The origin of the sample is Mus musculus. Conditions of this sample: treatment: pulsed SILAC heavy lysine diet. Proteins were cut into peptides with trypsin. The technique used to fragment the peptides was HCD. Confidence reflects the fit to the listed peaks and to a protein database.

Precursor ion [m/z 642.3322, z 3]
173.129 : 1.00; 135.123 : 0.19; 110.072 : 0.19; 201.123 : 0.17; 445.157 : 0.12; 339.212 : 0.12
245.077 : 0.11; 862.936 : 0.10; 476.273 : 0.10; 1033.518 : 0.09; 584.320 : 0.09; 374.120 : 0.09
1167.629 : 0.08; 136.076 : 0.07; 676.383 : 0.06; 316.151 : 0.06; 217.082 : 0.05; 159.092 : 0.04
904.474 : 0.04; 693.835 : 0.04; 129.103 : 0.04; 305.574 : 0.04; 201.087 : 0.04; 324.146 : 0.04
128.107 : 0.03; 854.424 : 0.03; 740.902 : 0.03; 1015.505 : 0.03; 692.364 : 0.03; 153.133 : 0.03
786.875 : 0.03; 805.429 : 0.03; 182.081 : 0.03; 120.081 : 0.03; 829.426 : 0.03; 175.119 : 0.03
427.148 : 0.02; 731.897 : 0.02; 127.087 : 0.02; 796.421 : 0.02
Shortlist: {"SLDEEAIK[+6.0201]ENNSIHWK[+6.0201]": 0.99}
Elemental formula: C71[13C]12H129N23O29
Calculated monoisotopic mass: 1923.9729 Da
Error: +1.0 ppm
Matched intensity: 87%
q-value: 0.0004
Observed mass: 1923.975 Da
Order not fixed by the main ion series: S1-L2, E5-I7, S12-I13
Marked peaks:
ion	m/z
immonium H	110.072
y1-H2O	135.123
y1	153.133
immonium W	159.092
a2	173.129
internal EA	201.087
b2	201.123
internal DE-CO	217.082
internal DE	245.077
b3	316.151
internal HW	324.146
y2	339.212
internal DEE	374.120
internal DEEA	445.157
y3	476.273
y9^2	584.320
y5	676.383
y12-H2O^2	731.897
y12^2	740.902
y13-H2O^2	796.421
y13^2	805.429
y14-NH3^2	854.424
y14^2	862.936
y7	904.474
y8-H2O	1015.505
y8	1033.518
y9	1167.629